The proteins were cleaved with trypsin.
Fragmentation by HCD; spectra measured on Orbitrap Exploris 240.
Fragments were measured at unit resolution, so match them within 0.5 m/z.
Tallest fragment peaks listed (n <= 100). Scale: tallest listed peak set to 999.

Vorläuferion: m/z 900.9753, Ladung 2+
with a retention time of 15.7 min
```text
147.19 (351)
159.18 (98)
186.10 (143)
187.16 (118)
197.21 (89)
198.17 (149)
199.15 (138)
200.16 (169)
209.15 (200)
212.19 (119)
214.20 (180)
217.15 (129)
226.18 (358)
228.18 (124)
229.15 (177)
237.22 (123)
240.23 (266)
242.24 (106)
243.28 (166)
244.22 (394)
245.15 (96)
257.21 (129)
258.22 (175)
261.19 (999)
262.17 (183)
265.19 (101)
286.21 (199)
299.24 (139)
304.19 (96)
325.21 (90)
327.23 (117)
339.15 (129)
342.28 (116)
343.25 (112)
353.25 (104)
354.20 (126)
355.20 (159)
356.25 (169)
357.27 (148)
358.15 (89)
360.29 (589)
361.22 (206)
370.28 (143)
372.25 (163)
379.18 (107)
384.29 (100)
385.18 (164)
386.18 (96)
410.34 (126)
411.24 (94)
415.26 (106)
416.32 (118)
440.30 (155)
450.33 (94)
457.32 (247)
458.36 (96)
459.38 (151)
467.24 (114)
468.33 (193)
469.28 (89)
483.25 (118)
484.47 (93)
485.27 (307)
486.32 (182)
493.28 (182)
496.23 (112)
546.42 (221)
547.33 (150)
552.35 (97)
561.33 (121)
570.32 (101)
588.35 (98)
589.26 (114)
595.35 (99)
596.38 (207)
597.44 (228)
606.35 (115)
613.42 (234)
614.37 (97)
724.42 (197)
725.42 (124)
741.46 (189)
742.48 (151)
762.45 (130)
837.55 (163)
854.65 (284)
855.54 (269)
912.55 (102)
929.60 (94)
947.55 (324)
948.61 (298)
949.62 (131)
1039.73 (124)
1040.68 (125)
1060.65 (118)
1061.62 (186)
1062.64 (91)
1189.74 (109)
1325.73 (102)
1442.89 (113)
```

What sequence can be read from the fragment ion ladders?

Charge 2+ and m/z 900.9753 put the neutral mass of the precursor at 1799.936 Da.

y series from the C-terminal end, starting value H2O + H+ (19.018):
y1 147.19: +128.17 = K/Q
y2 261.19: +114.00 = N
y3 360.29: +99.10 = V
y4 459.38: +99.09 = V
y5 546.42: +87.04 = S
y7 762.45: +216.03 = possibly C + L/I, or D + T, or E + S
y9 947.55: +185.10 = possibly A + N, or G + K/Q
y10 1060.65: +113.10 = L/I
Spacing between the final y ion and MH+: 740.29 = a stretch that the mass alone does not identify

The b-ion series, read from the N-terminus, with a start of 1.007 (one proton):
b2 258.22: +257.21 = possibly A + W, or E + K/Q, or R + T
b3 372.25: +114.03 = N
b4 485.27: +113.02 = L/I
b5 613.42: +128.15 = K/Q
b6 741.46: +128.04 = K/Q
b7 854.65: +113.19 = L/I

These singly charged ions give only part of the sequence: [257.21]NL(K/Q)(K/Q)L[185.10][216.03]SVVN(K/Q). Leu and Ile weigh the same, so both are written L.

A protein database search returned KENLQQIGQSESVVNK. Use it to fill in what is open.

KE weighs 257.138, for the gap of 257.21.
GQ weighs 185.080, for the gap of 185.10.
SE weighs 216.075, for the gap of 216.03.
Its calculated mass is 1799.938 Da, and the precursor gives 1799.936.

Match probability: 0.99
Assigned peaks: y2 (261.19) | y3 (360.29) | y2-NH3 (244.22) | y1 (147.19) | y9 (947.55) | b4 (485.27) | b7 (854.65) | b2-H2O (240.23) | a4 (457.32) | b5 (613.42) | y5 (546.42) | b5-NH3 (596.38) | y3 M+1 (361.22) | b6-NH3 (724.42) | b4-NH3 (468.33) | b6 (741.46) | b2 (258.22) | b7-NH3 (837.55) | b3 (372.25) | b3-NH3 (355.20) | y4 (459.38) | y7 (762.45) | b3-H2O (354.20) | y10 (1060.65) | y3-H2O (342.28) | b4-H2O (467.24) | b12-NH3 (1325.73) | b5-H2O (595.35) | b5 M+1 (614.37)